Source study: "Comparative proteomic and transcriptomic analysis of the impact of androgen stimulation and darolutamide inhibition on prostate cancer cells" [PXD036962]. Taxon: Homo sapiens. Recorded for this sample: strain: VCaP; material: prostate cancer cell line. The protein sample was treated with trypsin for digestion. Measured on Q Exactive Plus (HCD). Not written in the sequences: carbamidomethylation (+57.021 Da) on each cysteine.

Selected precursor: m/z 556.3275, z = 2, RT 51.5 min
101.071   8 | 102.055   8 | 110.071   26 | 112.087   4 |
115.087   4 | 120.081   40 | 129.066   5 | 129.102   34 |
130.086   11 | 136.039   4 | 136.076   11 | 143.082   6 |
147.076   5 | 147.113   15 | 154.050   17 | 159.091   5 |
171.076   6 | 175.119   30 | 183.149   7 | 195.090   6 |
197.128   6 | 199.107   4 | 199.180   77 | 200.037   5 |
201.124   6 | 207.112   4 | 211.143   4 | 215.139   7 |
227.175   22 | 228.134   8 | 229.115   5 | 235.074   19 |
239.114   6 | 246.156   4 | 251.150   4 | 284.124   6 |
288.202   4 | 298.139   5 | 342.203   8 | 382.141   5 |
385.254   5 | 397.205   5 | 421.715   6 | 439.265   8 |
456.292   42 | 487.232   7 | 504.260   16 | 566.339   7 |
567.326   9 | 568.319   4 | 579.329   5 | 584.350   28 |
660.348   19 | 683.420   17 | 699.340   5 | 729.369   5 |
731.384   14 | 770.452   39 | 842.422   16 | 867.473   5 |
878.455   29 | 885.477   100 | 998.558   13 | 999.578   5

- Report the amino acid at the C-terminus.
  It is arginine (R).

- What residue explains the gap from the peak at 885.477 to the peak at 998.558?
  The gap is 113.081, which matches leucine or isoleucine (L/I), residue mass 113.084.

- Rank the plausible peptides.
  LLDSVQPIAR
Confidence: secure
Next best: -

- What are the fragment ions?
  101.071 = Q immonium | 112.087 = R-NH3 immonium | 175.119 = y1 | 183.149 = internal PI-CO | 199.180 = a2 | 211.143 = internal PI | 227.175 = b2 | 228.134 = internal VQ | 246.156 = y2 | 342.203 = b3 | 439.265 = y4-NH3 | 456.292 = y4 | 567.326 = y5-NH3 | 584.350 = y5 | 683.420 = y6 | 770.452 = y7 | 867.473 = y8-H2O | 885.477 = y8 | 998.558 = y9
Further peaks fit a co-eluting peptide: SM[Oxidation]FAGVPTMR, 2+, precursor 556.77. Ions: 235.074 = b2 | 382.141 = b3 | 504.260 = y4 | 660.348 = y6 | 731.384 = y7 | 878.455 = y8